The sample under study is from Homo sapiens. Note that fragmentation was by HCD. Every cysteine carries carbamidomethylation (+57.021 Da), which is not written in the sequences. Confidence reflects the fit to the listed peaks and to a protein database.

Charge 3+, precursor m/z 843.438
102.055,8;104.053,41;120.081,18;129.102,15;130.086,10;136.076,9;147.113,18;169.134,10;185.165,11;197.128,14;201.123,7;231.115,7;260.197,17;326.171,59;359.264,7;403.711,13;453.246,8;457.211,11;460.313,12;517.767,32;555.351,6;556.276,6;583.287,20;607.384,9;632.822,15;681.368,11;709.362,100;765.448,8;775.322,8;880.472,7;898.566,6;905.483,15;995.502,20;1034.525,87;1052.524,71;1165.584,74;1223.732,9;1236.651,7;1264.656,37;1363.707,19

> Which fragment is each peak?
709.36 [b7], 1034.53 [b10], 1052.52 [y10], 326.17 [internal PVE], 104.05 [immonium M], 1264.66 [p++], 517.77 [b10++], 583.29 [b11++], 995.50 [y9], 1363.71 [b13], 120.08 [immonium F], 147.11 [y1], 260.20 [y2], 905.48 [b9], 632.82 [b12++], 129.10 [y1-H2O], 197.13 [internal PV], 403.71 [b8++], 460.31 [y4], 681.37 [a7], 457.21 [internal PVEM], 130.09 [y1-NH3], 169.13 [internal PV-CO], 607.38 [y5], 453.25 [b9++], 102.06 [immonium E], 765.45 [y7], 201.12 [internal TV], 231.12 [internal MV], 880.47 [y8], 359.26 [y3], 556.28 [internal PVEMV]

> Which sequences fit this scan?
(pyro)-QARAEGIPVEMVVIGDDSAFTVLK
Confidence in the match: 99%

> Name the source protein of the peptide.
Triokinase/FMN cyclase (TKFC, Q3LXA3), residues 124 to 147.